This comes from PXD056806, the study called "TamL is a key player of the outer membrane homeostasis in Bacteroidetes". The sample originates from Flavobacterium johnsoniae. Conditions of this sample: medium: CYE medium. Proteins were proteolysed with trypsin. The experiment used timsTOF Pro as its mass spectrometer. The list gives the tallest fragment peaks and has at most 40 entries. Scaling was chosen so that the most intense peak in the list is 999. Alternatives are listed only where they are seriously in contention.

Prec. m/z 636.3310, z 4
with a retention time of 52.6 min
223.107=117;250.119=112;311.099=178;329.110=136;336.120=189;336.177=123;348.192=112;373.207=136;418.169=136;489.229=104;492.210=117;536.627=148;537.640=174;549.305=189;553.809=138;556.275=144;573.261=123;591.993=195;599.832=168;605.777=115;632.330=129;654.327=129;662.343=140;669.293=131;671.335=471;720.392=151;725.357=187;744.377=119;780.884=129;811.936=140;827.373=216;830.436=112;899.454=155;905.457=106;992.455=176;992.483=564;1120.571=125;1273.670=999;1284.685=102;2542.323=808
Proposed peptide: GFFHVPKAVNEPVKSYAPNSPEK (strong)
Modifications: none
Molecular formula: C118H176N30O33
Precursor error: -2.6 ppm
Intensity explained: 33%
Bonds covered: 7 of 22
Neutral mass: 2541.295 Da
Labelled peaks: y6^2 = 336.177, y3 = 373.207, b4 = 489.229, b10^2 = 549.305, y5-H2O = 556.275, b12^2 = 662.343, y6 = 671.335, y7-NH3 = 725.357, y9 = 992.455, y10 = 1120.571, p = 2542.323